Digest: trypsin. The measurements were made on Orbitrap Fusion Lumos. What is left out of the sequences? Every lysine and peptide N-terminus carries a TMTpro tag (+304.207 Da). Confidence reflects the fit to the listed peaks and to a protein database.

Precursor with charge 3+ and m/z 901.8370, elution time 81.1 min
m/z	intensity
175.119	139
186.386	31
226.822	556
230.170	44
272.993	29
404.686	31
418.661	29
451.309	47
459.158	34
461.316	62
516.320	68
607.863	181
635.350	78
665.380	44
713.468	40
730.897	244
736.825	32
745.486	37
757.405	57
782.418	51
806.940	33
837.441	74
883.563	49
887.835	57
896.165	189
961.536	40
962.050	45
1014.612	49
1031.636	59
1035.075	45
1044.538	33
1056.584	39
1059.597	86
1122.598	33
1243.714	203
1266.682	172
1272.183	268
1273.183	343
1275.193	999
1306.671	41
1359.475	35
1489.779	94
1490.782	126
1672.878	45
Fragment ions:
  175.119 y(1)
  635.350 y(5)
  782.418 y(6)
  607.863 y(7)^2+
  665.380 y(8)^2+
  730.897 y(9)^2+
  1672.878 y(11)
  461.316 b(1)
  1031.636 b(7)
  516.320 b(7)^2+
  1243.714 b(9)
  1489.779 b(11)
  961.536 b(12)^2+
  1035.075 b(13)^2+
  713.468 b(4)-NH3
  883.563 b(6)-NH3
  1014.612 b(7)-NH3
  896.165 prec-NH3^3+
  1490.782 b(11) 13C
Putative IDs:
* RGVLAVMPDMDKFPYTVR | high, 90%
Modified residues: only the fixed ones
Formula: C110[13C]14H201N27[15N]4O31S2
Calculated monoisotopic mass: 2702.4897 Da
Error: -0.2 ppm